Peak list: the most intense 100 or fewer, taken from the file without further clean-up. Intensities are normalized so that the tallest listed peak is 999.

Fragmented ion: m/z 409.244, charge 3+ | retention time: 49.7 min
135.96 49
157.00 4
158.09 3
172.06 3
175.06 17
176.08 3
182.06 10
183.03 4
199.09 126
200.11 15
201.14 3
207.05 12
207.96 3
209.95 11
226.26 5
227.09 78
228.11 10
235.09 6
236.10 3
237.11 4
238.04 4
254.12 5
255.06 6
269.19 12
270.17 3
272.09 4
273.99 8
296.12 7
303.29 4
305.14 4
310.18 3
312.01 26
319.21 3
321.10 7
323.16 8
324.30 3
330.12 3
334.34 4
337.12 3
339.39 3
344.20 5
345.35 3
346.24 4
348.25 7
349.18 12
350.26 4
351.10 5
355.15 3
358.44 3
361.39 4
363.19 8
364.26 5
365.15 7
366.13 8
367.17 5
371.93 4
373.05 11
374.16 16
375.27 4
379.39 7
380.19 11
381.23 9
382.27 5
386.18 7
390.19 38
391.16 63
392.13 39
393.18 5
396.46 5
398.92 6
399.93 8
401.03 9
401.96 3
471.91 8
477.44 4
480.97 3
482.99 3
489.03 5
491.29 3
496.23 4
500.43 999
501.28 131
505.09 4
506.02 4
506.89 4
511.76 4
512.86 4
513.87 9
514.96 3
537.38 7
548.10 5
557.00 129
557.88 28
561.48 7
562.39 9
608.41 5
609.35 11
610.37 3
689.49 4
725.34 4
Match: LIGYLEYVKK
Posterior probability: 99%
Chemical formula: C60H96N12O15 | Theoretical neutral mass: 1224.7118 Da | Matched intensity: 64% | Bond coverage: 3 of 9 | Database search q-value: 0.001 | Precursor neutral mass: 1224.710 Da | Termini: one end was not made by the enzyme | Order taken from the database: G3-Y4, L5-K10
Assigned peaks: imm(Y) = 135.96, a2 = 199.09, b2 = 227.09, y6++ = 390.19, y8++ = 500.43, y9++ = 557.00

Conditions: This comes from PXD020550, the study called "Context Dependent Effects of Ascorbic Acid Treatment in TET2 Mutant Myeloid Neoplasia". Material from Homo sapiens was analysed. TET2 band excised from SDS-PAGE gel, destained, in-gel digested; LC-MS/MS on LTQ Orbitrap Elite; searched in Proteome Discoverer for lysine acetylation, label-free quantification of peptide peak areas. Enzyme used for proteolysis: trypsin. Fragment spectra were generated by CID and measured on LTQ Orbitrap Elite. MS2 resolution: low (0.5 m/z tolerance).